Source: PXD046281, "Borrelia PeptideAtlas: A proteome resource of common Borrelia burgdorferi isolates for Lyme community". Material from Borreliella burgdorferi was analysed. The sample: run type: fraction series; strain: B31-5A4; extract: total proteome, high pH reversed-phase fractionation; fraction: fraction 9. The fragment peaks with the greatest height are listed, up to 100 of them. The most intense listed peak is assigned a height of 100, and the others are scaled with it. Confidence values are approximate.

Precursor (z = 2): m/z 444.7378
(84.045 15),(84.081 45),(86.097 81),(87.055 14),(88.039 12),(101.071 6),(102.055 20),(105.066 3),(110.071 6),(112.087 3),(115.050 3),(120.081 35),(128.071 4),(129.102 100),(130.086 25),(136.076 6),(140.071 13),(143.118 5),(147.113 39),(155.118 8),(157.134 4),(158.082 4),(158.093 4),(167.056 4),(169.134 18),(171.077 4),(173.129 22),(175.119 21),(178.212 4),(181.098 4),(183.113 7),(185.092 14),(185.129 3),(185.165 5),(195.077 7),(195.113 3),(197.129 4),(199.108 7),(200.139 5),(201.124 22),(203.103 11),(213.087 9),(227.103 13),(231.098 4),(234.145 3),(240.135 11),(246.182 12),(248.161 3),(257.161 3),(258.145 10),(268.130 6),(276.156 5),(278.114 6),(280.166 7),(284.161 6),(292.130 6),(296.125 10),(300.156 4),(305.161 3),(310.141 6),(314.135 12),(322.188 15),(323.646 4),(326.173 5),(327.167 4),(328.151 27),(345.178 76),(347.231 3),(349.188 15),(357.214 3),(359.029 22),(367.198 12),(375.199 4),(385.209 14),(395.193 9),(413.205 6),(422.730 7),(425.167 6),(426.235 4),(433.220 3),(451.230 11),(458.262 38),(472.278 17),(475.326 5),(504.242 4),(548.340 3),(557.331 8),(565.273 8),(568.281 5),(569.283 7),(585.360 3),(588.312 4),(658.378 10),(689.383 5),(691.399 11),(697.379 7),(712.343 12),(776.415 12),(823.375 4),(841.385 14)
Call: no peptide assigned
Neutral mass: 887.461 Da